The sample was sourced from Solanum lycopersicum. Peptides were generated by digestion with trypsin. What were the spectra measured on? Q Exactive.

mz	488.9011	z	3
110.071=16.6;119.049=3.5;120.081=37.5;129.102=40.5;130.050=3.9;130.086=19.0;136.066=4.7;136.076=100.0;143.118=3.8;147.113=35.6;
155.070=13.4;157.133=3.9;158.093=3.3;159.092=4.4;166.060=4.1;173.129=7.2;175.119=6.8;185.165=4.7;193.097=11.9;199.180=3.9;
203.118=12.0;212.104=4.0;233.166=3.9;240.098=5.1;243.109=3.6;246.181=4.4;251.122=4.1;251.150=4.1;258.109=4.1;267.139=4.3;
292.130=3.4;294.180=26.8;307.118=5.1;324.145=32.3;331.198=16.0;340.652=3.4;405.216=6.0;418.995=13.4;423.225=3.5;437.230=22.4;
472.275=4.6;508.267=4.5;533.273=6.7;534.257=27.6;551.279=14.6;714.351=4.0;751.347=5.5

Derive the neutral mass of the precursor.
The calculation (m/z − 1.00728) × 3 returns 1463.681 Da.

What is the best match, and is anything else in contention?
* WHLAEGGYQEFK - 99%

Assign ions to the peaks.
147.113 (y1+); 294.180 (y2+); 423.225 (y3+); 551.279 (y4+); 714.351 (y5+); 324.145 (b2+); 437.230 (b3+); 508.267 (b4+); 751.347 (b7+); 129.102 (y1-H2O+); 130.086 (y1-NH3+); 405.216 (y3-H2O+); 533.273 (y4-H2O+); 534.257 (y4-NH3+); 267.139 (y4-H2O++); 240.098 (QE-H2O internal); 251.150 (HL internal); 258.109 (QE internal); 292.130 (YQ internal); 110.071 (imm(H)); 120.081 (imm(F)); 136.076 (imm(Y)); 159.092 (imm(W))

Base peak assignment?
Identity of m/z 136.076: imm(Y) - the immonium ion of tyrosine.

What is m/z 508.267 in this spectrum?
You are looking at b4+ at m/z 508.267, which corresponds to the first 4 residues (WHLA), charge 1+.

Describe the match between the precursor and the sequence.
m/z calculated: 488.9017. Resulting error: -1.3 ppm.

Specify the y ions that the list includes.
y1, y2, y3, y4 and y5.